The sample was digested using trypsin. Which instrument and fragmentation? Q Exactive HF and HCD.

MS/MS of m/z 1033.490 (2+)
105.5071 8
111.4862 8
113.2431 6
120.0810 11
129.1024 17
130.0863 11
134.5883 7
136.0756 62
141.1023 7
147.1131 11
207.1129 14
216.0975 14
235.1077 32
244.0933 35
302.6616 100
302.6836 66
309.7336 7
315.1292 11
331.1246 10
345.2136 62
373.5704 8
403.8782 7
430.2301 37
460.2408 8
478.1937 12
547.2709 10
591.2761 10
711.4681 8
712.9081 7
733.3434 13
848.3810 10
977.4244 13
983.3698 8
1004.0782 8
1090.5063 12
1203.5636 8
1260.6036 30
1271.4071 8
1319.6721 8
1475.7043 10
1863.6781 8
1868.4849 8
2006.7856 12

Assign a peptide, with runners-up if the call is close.
YAENLNTGLIEDWSDPTK 0.99

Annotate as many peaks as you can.
- 136.0756: immonium Y
- 345.2136: y3
- 244.0933: internal EN
- 235.1077: b2
- 1260.6036: y11
- 129.1024: y1-H2O
- 207.1129: a2
- 216.0975: internal NT
- 977.4244: y8
- 478.1937: b4
- 1090.5063: y9
- 315.1292: internal AEN
- 147.1131: y1
- 130.0863: y1-NH3
- 591.2761: b5
- 848.3810: y7
- 1475.7043: y13
- 547.2709: y5
- 460.2408: y4

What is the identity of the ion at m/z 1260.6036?
What appears at m/z 1260.6036 is y11, namely the last 11 residues (GLIEDWSDPTK), charge 1+.